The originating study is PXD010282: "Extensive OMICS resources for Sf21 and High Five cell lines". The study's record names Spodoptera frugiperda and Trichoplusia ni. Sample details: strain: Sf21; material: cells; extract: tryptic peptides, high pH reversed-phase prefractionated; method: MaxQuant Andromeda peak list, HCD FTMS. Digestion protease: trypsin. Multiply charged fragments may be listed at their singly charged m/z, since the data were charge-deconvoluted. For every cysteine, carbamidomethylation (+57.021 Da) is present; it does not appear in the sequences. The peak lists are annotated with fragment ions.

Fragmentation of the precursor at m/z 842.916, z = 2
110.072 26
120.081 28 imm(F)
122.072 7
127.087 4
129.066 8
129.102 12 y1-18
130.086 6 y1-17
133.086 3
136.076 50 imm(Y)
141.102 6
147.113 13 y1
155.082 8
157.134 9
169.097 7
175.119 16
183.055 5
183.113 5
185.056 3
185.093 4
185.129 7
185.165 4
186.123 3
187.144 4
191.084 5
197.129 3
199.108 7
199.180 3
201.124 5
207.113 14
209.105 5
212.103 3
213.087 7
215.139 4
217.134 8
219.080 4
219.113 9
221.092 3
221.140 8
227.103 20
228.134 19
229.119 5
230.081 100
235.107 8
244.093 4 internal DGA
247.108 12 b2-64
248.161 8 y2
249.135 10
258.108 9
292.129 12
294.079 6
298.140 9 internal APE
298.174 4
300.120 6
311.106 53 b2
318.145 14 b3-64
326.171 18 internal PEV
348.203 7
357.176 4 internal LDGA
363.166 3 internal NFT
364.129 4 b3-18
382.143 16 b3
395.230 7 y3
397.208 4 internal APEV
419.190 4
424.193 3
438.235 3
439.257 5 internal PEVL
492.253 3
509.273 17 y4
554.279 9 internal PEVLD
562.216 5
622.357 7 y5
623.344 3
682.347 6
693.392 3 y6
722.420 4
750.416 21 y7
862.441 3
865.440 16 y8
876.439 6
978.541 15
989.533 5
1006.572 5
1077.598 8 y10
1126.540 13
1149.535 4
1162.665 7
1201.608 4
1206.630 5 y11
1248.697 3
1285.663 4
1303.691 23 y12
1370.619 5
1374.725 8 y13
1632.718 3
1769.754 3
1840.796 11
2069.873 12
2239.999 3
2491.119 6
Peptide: YM[Oxidation]APEVLDGAINFTK
Confidence: 0.99
Close rivals: -
Modifications: oxidation on M2
Chemical formula: C76H117N17O24S
Theoretical neutral mass: 1683.8178 Da
Intensity explained: 41%
Cleavages seen: 12 of 14
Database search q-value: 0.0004
Order not fixed by the main ion series: Y1-M2, V6-L7